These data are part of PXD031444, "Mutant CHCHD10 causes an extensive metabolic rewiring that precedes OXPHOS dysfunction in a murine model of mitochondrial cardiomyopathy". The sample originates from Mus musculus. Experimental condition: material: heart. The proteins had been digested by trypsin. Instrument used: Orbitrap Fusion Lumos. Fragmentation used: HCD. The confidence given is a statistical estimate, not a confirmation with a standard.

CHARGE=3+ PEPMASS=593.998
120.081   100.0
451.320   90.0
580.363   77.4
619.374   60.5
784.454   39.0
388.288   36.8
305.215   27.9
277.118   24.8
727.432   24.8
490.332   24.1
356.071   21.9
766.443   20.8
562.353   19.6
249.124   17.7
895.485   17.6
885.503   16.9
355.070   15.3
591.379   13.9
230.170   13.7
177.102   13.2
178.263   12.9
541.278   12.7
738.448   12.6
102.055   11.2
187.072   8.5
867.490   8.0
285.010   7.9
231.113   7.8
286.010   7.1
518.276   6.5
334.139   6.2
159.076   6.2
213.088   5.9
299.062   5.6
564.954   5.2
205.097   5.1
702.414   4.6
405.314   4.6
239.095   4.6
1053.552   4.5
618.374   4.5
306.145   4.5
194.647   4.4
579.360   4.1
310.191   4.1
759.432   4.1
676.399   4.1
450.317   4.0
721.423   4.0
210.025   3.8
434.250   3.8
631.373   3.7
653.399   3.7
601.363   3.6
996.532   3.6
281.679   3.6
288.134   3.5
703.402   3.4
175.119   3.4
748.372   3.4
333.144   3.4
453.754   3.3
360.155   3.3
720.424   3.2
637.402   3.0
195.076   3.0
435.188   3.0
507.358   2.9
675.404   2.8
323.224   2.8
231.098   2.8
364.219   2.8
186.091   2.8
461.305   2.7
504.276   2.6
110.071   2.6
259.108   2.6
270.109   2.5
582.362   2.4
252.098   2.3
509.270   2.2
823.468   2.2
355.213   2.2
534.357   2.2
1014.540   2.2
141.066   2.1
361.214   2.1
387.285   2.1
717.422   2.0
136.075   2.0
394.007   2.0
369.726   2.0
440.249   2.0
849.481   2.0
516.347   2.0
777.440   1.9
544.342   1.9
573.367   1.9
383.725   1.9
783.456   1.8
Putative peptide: K(tmtpro)GEFETGFEK(tmtpro) 0.95
Modified residues: a TMTpro tag on K1 and a TMTpro tag on K10
Chemical formula: C69[13C]14H128N14[15N]4O24
Bond coverage: 8 of 9
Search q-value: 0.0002
Observed mass: 1778.972 Da
Fragment ions: 102.055 [Imm-E] | 120.081 [Imm-F] | 141.066 [int. TG-H2O] | 159.076 [int. TG] | 177.102 [int. GF-CO] | 187.072 [int. GE] | 205.097 [int. GF] | 213.088 [int. ET-H2O] | 231.098 [int. ET] | 249.124 [int. EF-CO] | 259.108 [int. EF-H2O] | 277.118 [int. EF] | 281.679 [y2-H2O²⁺] | 288.134 [int. TGF-H2O] | 305.215 [whole tag] | 306.145 [int. TGF] | 310.191 [b3²⁺] | 334.139 [int. GEF] | 355.213 [y3-H2O²⁺] | 364.219 [y3²⁺] | 383.725 [b4²⁺] | 405.314 [a1] | 434.250 [y5-H2O²⁺] | 435.188 [int. FETG] | 451.320 [y1] | 490.332 [b2] | 518.276 [b7-H2O²⁺] | 562.353 [y2-H2O] | 580.363 [y2] | 591.379 [a3] | 601.363 [b3-H2O] | 619.374 [b3] | 727.432 [y3] | 738.448 [a4] | 766.443 [b4] | 784.454 [y4] | 867.490 [y5-H2O] | 885.503 [y5] | 895.485 [b5] | 996.532 [b6] | 1014.540 [y6] | 1053.552 [b7]